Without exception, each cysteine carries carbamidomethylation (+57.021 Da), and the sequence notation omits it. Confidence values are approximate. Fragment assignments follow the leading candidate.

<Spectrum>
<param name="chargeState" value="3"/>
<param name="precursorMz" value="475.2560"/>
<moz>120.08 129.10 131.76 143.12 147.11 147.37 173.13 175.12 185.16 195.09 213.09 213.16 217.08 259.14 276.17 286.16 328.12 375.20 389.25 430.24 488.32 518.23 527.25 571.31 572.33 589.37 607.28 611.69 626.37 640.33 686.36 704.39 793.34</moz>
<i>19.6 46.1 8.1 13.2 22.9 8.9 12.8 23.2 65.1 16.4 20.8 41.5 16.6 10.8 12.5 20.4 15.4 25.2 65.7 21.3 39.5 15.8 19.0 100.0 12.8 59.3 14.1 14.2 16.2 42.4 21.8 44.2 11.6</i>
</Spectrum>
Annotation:
* 175.12 = y1 +R
* 276.17 = y2 +T
* 389.25 = y3 +L
* 488.32 = y4 +V
* 589.37 = y5 +T
* 704.39 = y6 +D
* 607.28 = b5
* 259.14 = y2-NH3
Proposed sequence: KHEPDLDTVLTR, probability 99%
Precursor mass error: -0.4 ppm
Bond coverage: 7 of 11
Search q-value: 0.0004
Precursor neutral mass: 1422.746 Da
Order not fixed by the main ion series: K1-D5

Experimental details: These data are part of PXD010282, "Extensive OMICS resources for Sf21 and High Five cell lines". The study's record names Spodoptera frugiperda and Trichoplusia ni. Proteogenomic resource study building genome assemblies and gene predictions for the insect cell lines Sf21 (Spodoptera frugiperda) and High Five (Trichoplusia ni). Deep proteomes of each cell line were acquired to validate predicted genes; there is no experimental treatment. Sample details: strain: High Five; material: cells; extract: tryptic peptides, high pH reversed-phase prefractionated; method: MaxQuant Andromeda peak list, HCD FTMS. The sample was digested using trypsin. Charge deconvolution was applied to those fragments whose charge was readable.